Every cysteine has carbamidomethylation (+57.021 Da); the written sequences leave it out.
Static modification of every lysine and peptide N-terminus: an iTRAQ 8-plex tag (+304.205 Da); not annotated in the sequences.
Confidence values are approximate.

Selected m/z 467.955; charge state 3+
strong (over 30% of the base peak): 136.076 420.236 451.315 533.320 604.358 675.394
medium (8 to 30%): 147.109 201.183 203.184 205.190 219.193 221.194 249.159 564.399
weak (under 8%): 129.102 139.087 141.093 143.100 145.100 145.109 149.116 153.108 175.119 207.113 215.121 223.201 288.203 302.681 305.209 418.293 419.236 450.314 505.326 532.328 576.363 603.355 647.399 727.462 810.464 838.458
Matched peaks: imm Y at 136.076, whole tag at 305.209, b1 at 420.236, y1 at 451.315, a2 at 505.326, b2 at 533.320, y2 at 564.399, a3 at 576.363, b3 at 604.358, a4 at 647.399, b4 at 675.394, y3 at 727.462, a5 at 810.464, b5 at 838.458
Proposed sequence: DIAAYIK (secure)
PTMs: only the fixed ones
Share of listed intensity explained: 71%
Bond coverage: 6 of 6
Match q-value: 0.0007
From protein: Dynein light chain 2, cytoplasmic (DYNLL2, Q96FJ2)

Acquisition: Origin (species): Homo sapiens. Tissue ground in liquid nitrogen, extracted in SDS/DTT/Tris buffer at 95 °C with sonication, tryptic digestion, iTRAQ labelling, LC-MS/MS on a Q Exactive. The sample: material: uterosacral ligament connective tissue. The digestion used trypsin. Measurements were performed with Q Exactive as the instrument.